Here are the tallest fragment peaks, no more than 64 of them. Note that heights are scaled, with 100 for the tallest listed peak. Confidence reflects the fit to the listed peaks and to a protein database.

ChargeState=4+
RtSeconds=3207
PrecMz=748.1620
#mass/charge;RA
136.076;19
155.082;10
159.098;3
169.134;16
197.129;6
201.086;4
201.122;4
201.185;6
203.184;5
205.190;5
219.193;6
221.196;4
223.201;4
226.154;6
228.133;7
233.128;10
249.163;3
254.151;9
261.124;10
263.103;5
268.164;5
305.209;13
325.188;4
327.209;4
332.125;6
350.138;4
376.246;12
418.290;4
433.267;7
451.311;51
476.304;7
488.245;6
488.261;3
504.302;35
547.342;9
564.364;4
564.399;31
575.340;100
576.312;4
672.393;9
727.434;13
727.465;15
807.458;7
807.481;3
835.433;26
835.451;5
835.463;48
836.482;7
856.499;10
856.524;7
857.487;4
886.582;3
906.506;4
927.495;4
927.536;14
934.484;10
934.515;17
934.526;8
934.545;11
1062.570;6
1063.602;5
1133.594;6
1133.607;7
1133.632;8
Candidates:
#1 (itraq8)-AGAAPYVQAFDSLLTGPVAEYLK(itraq8) [99%]
Modifications: an iTRAQ 8-plex tag on the N-terminus and an iTRAQ 8-plex tag on K23
Chemical formula: C125[13C]14H217N31[15N]2O39
Theoretical neutral mass: 2988.6422 Da
Explained intensity: 66%
Source protein: Adenylyl cyclase-associated protein (CAP1, A0ABI8AJ08)
Residues: 42-64
Measured neutral mass: 2988.619 Da
Peak assignments: 451.31 (y1); 564.40 (y2); 727.47 (y3); 856.50 (y4); 927.54 (y5); 376.25 (b1); 433.27 (b2); 504.30 (b3); 575.34 (b4); 672.39 (b5); 835.46 (b6); 934.53 (b7); 1062.57 (b8); 1133.63 (b9); 476.30 (a3); 547.34 (a4); 807.46 (a6); 155.08 (int(GP)); 169.13 (int(PV-CO)); 197.13 (int(PV)); 201.09 (int(AE)); 201.12 (int(SL)); 228.13 (int(VQ)); 268.16 (int(PVA)); 488.25 (int(PYVQ)); 136.08 (immonium Y); 305.21 (cleaved tag)

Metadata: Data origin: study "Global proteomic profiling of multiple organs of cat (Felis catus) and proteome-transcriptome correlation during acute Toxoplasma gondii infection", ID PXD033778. The sample under study is from Felis catus. Conditions of this sample: time: 7 days post-infection. For digestion, trypsin was used. Instrument: TripleTOF 5600.